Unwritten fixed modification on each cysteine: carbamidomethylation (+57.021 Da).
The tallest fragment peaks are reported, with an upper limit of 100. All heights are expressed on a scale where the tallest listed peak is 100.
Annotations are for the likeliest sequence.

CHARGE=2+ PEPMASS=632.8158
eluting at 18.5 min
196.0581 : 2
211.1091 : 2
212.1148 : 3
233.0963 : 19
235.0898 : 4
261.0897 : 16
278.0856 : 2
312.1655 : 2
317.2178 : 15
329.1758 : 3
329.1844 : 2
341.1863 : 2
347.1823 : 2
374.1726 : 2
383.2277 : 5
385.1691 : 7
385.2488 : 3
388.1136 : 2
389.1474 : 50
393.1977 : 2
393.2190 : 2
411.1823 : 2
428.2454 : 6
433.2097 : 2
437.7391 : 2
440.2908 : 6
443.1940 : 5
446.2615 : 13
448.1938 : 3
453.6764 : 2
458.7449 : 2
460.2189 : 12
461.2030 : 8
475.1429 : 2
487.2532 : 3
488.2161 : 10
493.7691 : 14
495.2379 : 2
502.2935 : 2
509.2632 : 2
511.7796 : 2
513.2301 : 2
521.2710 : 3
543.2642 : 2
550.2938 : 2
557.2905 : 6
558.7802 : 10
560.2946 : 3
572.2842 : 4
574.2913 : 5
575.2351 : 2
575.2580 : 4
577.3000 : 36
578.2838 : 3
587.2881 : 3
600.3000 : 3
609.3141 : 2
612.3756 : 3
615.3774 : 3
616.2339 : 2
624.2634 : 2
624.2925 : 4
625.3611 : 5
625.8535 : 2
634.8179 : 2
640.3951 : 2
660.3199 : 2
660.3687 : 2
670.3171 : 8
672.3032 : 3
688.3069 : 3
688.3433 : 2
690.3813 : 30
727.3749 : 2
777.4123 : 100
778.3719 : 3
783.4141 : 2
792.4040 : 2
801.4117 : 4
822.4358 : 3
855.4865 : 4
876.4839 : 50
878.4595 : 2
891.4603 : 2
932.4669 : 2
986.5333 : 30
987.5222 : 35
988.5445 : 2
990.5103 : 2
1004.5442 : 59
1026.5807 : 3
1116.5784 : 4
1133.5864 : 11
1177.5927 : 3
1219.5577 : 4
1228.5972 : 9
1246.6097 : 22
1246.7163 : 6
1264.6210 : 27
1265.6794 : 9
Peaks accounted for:
233.0963	a2
261.0897	b2
317.2178	y3
374.1726	int. LME
389.1474	b3
428.2454	y4-H2O
446.2615	y4
460.2189	a4
461.2030	int. SLME
488.2161	b4
493.7691	y9-H2O²⁺
558.7802	y10-NH3²⁺
577.3000	y5
670.3171	b6-H2O
690.3813	y6
777.4123	y7
876.4839	y8
986.5333	y9-H2O
987.5222	y9-NH3
1004.5442	y9
1133.5864	y10
1264.6210	p
Putative peptide: MEQVSLMELGK
Posterior probability: 0.99
Other contenders: none
Mass error: -2.6 ppm
Intensity explained: 69%
Protein: Metal dependent phosphohydrolase (Amuc_0847, B2UQE5)
Order not shown by the fragments: L9-K11

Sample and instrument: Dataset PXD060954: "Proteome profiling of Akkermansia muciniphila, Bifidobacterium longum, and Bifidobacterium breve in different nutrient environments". The sample was sourced from Akkermansia muciniphila ATCC BAA-835. The sample: strain: ATCC BAA-835; treatment: monoculture; medium: BHI base medium; material: cell pellet; time: 24 h. The protease used was trypsin. Spectrometer: timsTOF Pro.